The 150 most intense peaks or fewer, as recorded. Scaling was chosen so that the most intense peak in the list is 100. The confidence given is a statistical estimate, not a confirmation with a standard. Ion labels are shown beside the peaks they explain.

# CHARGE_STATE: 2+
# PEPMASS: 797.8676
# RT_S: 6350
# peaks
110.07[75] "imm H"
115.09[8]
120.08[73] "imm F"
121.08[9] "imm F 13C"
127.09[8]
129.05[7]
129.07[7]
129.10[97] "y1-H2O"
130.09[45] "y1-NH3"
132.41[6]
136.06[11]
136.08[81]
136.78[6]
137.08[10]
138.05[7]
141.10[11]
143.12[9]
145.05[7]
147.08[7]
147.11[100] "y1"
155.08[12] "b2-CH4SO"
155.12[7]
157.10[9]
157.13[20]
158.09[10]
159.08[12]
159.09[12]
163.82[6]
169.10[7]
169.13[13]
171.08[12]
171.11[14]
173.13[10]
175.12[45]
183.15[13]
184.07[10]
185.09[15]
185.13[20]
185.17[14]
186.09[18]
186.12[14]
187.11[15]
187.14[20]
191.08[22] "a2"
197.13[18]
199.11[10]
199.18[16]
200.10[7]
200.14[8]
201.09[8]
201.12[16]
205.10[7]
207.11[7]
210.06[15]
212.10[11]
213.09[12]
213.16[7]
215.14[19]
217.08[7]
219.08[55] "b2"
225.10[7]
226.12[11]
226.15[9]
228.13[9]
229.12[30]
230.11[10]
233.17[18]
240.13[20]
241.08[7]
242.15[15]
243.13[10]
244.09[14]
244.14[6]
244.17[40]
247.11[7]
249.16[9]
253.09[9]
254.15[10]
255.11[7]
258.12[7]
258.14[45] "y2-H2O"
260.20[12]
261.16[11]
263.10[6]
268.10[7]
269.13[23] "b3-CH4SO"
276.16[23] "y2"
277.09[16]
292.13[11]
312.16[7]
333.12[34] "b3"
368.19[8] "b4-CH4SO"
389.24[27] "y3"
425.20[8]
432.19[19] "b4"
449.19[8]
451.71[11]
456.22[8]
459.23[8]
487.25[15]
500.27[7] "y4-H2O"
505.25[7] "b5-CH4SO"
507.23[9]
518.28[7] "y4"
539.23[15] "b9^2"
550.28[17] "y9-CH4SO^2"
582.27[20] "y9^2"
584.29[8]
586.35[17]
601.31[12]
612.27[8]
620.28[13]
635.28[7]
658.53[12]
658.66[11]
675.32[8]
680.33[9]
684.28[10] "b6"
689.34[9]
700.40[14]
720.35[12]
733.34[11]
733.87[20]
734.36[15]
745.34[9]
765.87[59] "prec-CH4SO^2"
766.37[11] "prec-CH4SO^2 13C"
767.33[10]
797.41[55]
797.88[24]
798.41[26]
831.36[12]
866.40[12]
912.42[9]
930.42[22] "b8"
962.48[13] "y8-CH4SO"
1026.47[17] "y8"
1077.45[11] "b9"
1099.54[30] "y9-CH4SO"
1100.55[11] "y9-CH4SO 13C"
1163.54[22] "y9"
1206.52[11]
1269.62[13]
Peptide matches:
- M[+15.9949]ANVHDFVM[+15.9949]ELEK [near certain, 99%]
PTMs: oxidation on M1 and oxidation on M9
Calculated mass: 1593.7167 Da
Error: +2.5 ppm
Share of listed intensity explained: 40%
Protein: ABC-type antigen peptide transporter (haf-2, O02086)
Order not fixed by the main ion series: M1-A2, F7-V8

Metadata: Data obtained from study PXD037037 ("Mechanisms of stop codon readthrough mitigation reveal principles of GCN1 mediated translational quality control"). Species listed for the study: Caenorhabditis elegans and Homo sapiens. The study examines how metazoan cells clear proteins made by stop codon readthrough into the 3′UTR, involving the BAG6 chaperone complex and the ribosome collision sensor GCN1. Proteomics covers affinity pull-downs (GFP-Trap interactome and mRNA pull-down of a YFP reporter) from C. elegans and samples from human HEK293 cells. Protein cleavage by trypsin. The mass spectrometer used was Q Exactive HF, with HCD as the fragmentation method.